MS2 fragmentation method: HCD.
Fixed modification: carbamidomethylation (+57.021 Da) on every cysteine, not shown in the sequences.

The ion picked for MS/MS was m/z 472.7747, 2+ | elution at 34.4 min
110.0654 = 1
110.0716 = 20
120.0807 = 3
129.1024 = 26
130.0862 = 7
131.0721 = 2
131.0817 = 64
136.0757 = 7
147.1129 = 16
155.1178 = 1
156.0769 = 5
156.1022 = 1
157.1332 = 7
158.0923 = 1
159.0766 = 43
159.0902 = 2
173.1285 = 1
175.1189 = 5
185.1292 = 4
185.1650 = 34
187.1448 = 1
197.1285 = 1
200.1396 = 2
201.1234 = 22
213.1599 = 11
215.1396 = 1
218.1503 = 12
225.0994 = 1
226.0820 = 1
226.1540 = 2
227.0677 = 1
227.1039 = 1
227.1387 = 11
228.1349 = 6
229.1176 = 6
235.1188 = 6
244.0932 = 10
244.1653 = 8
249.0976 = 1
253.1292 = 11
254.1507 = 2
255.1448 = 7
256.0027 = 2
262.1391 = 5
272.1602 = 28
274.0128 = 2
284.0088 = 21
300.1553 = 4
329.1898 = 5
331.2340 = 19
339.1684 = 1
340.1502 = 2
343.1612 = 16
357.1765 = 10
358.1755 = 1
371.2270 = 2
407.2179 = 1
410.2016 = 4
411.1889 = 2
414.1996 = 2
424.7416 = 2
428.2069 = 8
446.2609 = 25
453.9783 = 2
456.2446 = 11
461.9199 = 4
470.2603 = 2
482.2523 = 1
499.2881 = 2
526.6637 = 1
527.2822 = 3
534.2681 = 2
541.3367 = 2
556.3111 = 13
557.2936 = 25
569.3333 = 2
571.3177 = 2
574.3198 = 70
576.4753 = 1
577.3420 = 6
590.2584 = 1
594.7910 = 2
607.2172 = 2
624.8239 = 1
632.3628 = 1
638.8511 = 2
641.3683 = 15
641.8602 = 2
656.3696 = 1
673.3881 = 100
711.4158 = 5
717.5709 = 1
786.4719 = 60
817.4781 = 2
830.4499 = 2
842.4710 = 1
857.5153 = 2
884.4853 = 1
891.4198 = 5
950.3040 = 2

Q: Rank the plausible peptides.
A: SALVQDLAK
Posterior probability: 99%
Competing matches: none

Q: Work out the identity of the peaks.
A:
673.39 → y6
574.32 → y5
131.08 → a2
786.47 → y7
159.08 → b2
185.17 → int LV-CO
272.16 → b3
129.10 → y1-H2O
557.29 → y5-NH3
446.26 → y4
201.12 → y2-NH3
331.23 → y3
147.11 → y1
343.16 → int VQD
556.31 → y5-H2O
218.15 → y2
213.16 → int LV
456.24 → int LVQD
357.18 → int QDL
244.09 → int QD
244.17 → a3
130.09 → y1-NH3
157.13 → int AL-CO
229.12 → int DL
228.13 → int VQ
185.13 → int AL
300.16 → int DLA
200.14 → y2-H2O
857.52 → y8
371.23 → b4
499.29 → b5
254.15 → b3-H2O

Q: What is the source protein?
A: G2/mitotic-specific cyclin-B1 (CCNB1, P14635), residues 420 to 428.

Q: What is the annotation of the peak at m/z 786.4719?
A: Identity of m/z 786.4719: y7 - the last 7 residues (LVQDLAK), charge 1+.

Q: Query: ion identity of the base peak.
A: The ion observed at m/z 673.3881 is y6. It represents the last 6 residues (VQDLAK), charge 1+.

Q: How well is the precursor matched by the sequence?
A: Expected m/z 472.7742; deviation +1.1 ppm.